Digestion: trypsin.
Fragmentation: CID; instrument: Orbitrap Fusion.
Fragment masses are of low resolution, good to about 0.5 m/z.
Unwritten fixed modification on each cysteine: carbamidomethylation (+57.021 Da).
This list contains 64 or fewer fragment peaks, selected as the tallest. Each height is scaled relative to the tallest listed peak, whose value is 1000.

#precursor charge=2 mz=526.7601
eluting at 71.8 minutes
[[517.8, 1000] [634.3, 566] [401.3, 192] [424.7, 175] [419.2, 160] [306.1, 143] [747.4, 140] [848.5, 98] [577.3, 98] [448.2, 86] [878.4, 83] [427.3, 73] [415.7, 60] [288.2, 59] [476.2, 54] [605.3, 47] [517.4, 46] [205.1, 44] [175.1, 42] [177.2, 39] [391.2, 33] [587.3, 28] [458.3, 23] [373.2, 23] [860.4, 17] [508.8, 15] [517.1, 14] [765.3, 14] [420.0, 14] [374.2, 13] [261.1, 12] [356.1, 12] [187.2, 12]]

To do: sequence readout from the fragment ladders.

Precursor (2+) at m/z 526.7601: neutral mass 1051.506 Da.

y ions, from the C-terminus, starting at water plus a proton (19.018):
y1 175.1: +156.1 = R
y3 448.2: +273.1 = tentatively C(+57.02) + L/I, or S + W, order unknown
y4 577.3: +129.1 = E
y5 634.3: +57.0 = G
y6 747.4: +113.1 = L/I
y7 848.5: +101.1 = T
Delta mass, final y ion to intact peptide (MH+): 204.0 = tentatively F + G, or G + M(+15.99), order unknown

We read the b series from the N-terminus, starting from a proton (1.007):
b2 205.1: +204.1 = tentatively F + G, or G + M(+15.99), order unknown
b3 306.1: +101.0 = T
b4 419.2: +113.1 = L/I
b5 476.2: +57.0 = G
b6 605.3: +129.1 = E
b7 765.3: +160.0 = C(+57.02)
b8 878.4: +113.1 = L/I
Delta (MH+ - H2O - last b): 156.1 = R

Reading, N- to C-terminus: (204.1 Da)TLGECLR (unresolved stretches are given as masses). Each L may be isoleucine.

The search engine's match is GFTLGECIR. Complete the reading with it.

Gap 204.1 -> GF (204.090)
The peptide's calculated mass is 1051.512 Da.

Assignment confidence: 99%
Peak annotations:
175.1 → y(1)
448.2 → y(3)
577.3 → y(4)
634.3 → y(5)
747.4 → y(6)
848.5 → y(7)
424.7 → y(7)²⁺
205.1 → b(2)
306.1 → b(3)
419.2 → b(4)
476.2 → b(5)
605.3 → b(6)
765.3 → b(7)
878.4 → b(8)
415.7 → y(7)-H2O²⁺
401.3 → b(4)-H2O
458.3 → b(5)-H2O
587.3 → b(6)-H2O
860.4 → b(8)-H2O
177.2 → a(2)
391.2 → a(4)
517.8 → p-H2O²⁺